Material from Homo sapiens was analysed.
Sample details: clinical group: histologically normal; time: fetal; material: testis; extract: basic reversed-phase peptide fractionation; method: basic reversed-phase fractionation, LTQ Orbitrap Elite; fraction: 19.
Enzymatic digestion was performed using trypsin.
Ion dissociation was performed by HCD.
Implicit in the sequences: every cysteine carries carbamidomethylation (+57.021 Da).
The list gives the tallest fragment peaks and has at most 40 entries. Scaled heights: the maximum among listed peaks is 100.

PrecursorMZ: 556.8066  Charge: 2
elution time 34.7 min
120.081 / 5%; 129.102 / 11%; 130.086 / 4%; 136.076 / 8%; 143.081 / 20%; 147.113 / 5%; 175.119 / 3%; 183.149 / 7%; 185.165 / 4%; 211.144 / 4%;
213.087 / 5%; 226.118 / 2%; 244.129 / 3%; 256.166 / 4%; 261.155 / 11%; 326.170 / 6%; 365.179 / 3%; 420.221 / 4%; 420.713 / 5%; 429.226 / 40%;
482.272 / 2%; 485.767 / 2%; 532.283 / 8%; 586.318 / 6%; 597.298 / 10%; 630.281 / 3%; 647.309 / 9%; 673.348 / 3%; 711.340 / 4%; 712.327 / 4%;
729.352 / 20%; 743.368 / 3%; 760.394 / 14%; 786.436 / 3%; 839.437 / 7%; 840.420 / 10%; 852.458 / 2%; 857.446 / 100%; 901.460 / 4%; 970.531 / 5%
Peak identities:
m/z 147.11: y1
m/z 261.16: y2
m/z 532.28: y4
m/z 647.31: y5
m/z 760.39: y6
m/z 857.45: y7
m/z 429.23: y7^2
m/z 970.53: y8
m/z 485.77: y8^2
m/z 143.08: b1
m/z 256.17: b2
m/z 852.46: b7
m/z 129.10: y1-H2O
m/z 130.09: y1-NH3
m/z 244.13: y2-NH3
m/z 630.28: y5-NH3
m/z 743.37: y6-NH3
m/z 839.44: y7-H2O
m/z 840.42: y7-NH3
m/z 420.22: y7-H2O^2
m/z 420.71: y7-NH3^2
m/z 183.15: internal-IP-CO
m/z 211.14: internal-IP
m/z 326.17: internal-PLD
m/z 482.27: internal-PLDR
m/z 597.30: internal-PLDRD
m/z 711.34: internal-PLDRDN
Interpretation: [+43.0058]-VIPLDRDNK
Confidence in the match: confident
Elemental formula: C47H81N15O16
Mass error: +0.1 ppm
Order taken from the database: R6-D7